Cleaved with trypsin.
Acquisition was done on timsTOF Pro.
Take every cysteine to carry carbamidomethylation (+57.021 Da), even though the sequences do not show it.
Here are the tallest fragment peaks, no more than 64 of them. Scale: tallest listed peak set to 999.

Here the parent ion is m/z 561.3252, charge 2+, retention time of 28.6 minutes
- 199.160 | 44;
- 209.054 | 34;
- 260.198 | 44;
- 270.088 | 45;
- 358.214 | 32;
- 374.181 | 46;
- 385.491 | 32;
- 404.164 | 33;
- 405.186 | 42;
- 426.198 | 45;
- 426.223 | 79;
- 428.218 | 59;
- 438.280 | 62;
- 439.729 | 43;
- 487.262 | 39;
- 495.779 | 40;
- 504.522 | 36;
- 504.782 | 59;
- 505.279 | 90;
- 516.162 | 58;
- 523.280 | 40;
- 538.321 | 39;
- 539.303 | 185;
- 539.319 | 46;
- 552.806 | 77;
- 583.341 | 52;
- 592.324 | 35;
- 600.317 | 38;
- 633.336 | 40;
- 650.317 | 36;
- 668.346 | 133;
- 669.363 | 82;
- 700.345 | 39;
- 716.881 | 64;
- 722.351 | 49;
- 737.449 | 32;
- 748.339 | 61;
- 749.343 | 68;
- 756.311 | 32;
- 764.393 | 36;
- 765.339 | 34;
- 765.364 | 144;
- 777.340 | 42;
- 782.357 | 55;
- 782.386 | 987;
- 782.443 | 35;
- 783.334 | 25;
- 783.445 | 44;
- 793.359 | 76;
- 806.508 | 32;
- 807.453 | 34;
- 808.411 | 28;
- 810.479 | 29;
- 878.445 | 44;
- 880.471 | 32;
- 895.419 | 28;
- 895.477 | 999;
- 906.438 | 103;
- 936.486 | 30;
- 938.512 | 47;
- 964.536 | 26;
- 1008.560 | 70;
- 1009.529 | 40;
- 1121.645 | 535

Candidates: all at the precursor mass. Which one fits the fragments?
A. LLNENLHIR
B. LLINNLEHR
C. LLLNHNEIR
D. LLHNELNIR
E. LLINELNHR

It's E: LLINELNHR.

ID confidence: 99%
Peak annotations: 426.223 is y3; 439.729 is y7-NH3++; 495.779 is y8-H2O++; 504.782 is y8++; 539.303 is y4; 552.806 is p-NH3++; 583.341 is b5; 668.346 is y5; 764.393 is y6-H2O; 765.364 is y6-NH3; 782.386 is y6; 810.479 is b7; 878.445 is y7-NH3; 895.477 is y7; 1008.560 is y8; 1121.645 is p